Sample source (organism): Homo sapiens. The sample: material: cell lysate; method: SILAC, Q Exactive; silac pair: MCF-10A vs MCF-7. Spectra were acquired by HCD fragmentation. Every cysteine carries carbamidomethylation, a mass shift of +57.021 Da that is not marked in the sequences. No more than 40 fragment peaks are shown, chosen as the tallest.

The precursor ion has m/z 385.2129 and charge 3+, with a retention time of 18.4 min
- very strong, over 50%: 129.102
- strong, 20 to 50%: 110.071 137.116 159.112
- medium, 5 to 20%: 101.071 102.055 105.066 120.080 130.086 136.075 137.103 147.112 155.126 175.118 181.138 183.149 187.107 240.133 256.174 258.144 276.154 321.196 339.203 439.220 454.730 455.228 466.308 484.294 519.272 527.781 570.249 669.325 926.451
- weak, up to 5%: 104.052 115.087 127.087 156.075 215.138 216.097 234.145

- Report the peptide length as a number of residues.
  9 amino acid residues.

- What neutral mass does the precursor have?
  M = (m/z − 1.00728) × 3 = 1152.617 Da.

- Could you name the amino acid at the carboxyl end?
  Lysine (K)

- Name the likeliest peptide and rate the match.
  VKEKVMYEK [0.99]

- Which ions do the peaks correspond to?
  - y1-H2O, 129.102
- y1-NH3, 130.086
- y1, 147.112
- imm(Y), 136.075
- imm(E), 102.055
- y4, 570.249
- y2-H2O, 258.144
- y3, 439.220
- y8^2, 527.781
- y7, 926.451
- y5, 669.325
- y7-H2O^2 M+1, 455.228
- b3-H2O, 339.203
- y7-H2O^2, 454.730
- y2, 276.154
- y8-NH3^2, 519.272
- imm(M), 104.052

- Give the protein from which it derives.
  Tubulin-specific chaperone A (TBCA, O75347), residues 20 to 28.

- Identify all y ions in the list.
  y1, y2, y3, y4, y5, y7 and y8.

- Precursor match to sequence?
  Theory gives m/z 385.2144; the error is then -3.8 ppm.